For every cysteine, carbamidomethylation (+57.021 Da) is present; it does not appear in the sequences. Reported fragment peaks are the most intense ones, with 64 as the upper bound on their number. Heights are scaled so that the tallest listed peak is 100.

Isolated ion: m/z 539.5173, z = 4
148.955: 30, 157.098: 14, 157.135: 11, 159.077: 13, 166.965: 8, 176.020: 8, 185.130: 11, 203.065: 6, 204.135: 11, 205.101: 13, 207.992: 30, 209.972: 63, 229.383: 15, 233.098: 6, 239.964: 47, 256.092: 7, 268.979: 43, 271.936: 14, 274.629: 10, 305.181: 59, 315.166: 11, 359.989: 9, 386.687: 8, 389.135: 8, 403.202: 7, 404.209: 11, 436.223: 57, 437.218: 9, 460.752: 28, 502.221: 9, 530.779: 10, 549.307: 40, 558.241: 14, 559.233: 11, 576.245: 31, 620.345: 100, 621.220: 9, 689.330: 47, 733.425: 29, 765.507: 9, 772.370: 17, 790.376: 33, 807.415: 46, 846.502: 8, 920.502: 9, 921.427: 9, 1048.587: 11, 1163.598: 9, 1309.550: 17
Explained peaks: 157.135 (int LA-CO), 159.077 (int TG), 185.130 (int LA), 203.065 (int DS), 204.135 (y2+), 205.101 (int TM-CO), 233.098 (int TM), 305.181 (y3+), 315.166 (b3+), 386.687 (b7-H2O++), 403.202 (int LMTG), 436.223 (y4+), 549.307 (y5+), 558.241 (b5-H2O+), 576.245 (b5+), 620.345 (y6+), 689.330 (b6+), 733.425 (y7+), 772.370 (b7-H2O+), 790.376 (b7+), 846.502 (y8+), 921.427 (b8+), 1048.587 (y10+), 1163.598 (y11+), 1309.550 (b12+)
Candidate: KADCTITMADSDLLALMTGK - 0.99
Modifications: only the fixed ones | Formula: C89H155N23O32S3 | Share of listed intensity explained: 56% | Bond coverage: 14 of 19 | Taxon: Mus musculus

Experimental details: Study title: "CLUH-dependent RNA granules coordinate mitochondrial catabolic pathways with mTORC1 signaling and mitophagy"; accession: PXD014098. The analysed material came from Mus musculus. Sample details: material: primary hepatocytes; genotype: liver-specific Cluh knockout. Digestion of the proteins employed trypsin. MS instrument: Q Exactive | fragmentation: HCD.